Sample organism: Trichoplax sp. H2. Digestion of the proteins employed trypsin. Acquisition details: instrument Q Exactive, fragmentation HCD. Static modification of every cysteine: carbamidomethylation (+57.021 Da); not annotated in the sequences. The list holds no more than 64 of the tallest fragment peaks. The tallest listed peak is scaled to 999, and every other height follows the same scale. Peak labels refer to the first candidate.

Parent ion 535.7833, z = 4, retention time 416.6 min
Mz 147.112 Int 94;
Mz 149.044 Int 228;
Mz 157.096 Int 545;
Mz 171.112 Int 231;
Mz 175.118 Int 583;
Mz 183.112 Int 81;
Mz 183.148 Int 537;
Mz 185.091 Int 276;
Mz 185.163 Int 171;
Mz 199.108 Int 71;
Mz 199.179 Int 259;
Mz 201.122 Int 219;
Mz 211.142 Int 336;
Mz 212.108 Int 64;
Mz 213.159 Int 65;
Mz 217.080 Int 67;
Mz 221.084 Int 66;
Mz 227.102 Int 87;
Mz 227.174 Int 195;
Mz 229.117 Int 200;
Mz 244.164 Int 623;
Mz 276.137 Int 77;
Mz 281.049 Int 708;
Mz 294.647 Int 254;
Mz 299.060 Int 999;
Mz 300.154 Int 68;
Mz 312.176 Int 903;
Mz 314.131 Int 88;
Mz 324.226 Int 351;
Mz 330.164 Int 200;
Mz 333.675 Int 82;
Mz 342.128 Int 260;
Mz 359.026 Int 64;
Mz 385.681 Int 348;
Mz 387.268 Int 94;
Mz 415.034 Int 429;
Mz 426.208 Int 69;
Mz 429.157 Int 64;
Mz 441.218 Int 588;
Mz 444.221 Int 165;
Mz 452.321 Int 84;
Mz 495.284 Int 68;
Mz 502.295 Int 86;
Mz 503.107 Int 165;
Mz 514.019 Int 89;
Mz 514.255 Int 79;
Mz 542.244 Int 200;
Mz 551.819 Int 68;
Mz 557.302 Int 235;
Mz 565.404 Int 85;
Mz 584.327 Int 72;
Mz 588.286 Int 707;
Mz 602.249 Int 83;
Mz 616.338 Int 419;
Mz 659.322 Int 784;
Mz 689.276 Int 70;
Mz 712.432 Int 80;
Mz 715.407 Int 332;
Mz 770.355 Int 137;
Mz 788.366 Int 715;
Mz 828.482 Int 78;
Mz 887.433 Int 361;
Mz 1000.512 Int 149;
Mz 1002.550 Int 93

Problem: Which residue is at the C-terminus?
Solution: The residue is arginine (R).

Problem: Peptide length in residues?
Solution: 18 residues.

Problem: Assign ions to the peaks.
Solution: 157.096 = a2 | 175.118 = y1 | 183.148 = internal PI-CO | 185.091 = b2 | 185.163 = internal LV-CO | 199.108 = internal PE-CO | 199.179 = internal IL-CO | 201.122 = internal DL-CO | 211.142 = internal PI | 212.108 = y3-H2O 2+ | 213.159 = internal LV | 227.102 = internal PE | 227.174 = internal IL | 229.117 = internal DL | 276.137 = internal M(+15.99)K | 294.647 = y4 2+ | 300.154 = internal VEA | 312.176 = y2 | 314.131 = b3 | 324.226 = internal PIL | 330.164 = y5 2+ | 342.128 = internal PED | 385.681 = y6-H2O 2+ | 429.157 = b4 | 441.218 = y3 | 444.221 = y7 2+ | 452.321 = internal KPIL | 514.019 = y17 4+ | 514.255 = b9 2+ | 542.244 = b5 | 557.302 = y9 2+ | 588.286 = y4 | 602.249 = internal PEDLM(+15.99) | 659.322 = y5 | 689.276 = b6 | 770.355 = y6-H2O | 788.366 = y6 | 887.433 = y7 | 1000.512 = y8

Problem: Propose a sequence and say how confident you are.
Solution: SPEDLM(+15.99)KPILLVEAFEHR (very strong)